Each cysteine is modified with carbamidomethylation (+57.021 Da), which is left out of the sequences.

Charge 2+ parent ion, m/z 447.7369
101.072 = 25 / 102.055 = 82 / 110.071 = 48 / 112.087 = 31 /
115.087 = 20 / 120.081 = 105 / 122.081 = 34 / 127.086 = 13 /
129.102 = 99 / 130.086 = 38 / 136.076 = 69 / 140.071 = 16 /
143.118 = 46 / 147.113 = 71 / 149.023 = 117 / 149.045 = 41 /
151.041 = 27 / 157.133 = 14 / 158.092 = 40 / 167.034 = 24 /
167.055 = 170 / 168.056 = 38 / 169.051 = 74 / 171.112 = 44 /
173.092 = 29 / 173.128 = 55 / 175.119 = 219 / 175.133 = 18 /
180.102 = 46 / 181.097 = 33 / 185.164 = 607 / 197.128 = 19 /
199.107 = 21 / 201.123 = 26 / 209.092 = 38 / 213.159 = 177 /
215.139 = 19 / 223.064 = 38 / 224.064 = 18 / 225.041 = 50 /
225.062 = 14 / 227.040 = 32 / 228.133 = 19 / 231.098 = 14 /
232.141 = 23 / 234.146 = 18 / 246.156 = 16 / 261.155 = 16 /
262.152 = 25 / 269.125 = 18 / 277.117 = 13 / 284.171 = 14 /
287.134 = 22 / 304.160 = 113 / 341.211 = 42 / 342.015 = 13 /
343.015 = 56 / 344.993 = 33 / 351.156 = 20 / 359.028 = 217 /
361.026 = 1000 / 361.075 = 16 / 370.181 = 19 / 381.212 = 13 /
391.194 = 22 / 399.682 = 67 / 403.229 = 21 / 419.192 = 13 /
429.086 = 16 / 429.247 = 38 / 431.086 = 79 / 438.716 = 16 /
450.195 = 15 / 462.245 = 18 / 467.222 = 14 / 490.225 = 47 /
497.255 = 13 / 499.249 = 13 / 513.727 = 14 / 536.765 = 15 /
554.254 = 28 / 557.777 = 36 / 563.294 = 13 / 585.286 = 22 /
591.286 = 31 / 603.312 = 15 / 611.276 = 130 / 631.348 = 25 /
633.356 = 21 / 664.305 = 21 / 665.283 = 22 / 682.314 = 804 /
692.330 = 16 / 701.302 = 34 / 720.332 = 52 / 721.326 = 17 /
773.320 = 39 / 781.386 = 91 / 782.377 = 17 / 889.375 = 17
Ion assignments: y1 at 175.119; y2 at 304.160; y3 at 467.222; y4 at 554.254; y5 at 611.276; y6 at 682.314; y7 at 781.386; y7++ at 391.194; b2 at 213.159; y1-NH3 at 158.092; y2-NH3 at 287.134; y3-NH3 at 450.195; y6-H2O at 664.305; y6-NH3 at 665.283; a2 at 185.164; VAG internal at 228.133; immonium E at 102.055; immonium R-NH3 at 112.087; immonium Y at 136.076
Best candidate: LVAGSYER (confident, 99%)
Modified residues: none
Molecular formula: C39H63N11O13
Theoretical neutral mass: 893.4607 Da
Precursor mass error: -1.6 ppm
Explained intensity: 40%
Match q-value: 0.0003
Protein match: Uncharacterized protein (AXG93_3040s1360, A0A176VZT5)
Position in protein: 3-10
Taxon: Marchantia polymorpha
Neutral mass: 893.459 Da
Order not shown by the fragments: none

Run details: Species of origin: Marchantia polymorpha. Sample conditions: run type: fraction series; material: thallus with rhizoids; pooled conditions: Tak-1, Tak-2, Mpfer-1, Mpmri-1; extract: strong cation exchange fractionation; fraction: SCX fraction 7. Protease: trypsin. The instrument in this experiment was Q Exactive Plus; ions were fragmented by HCD.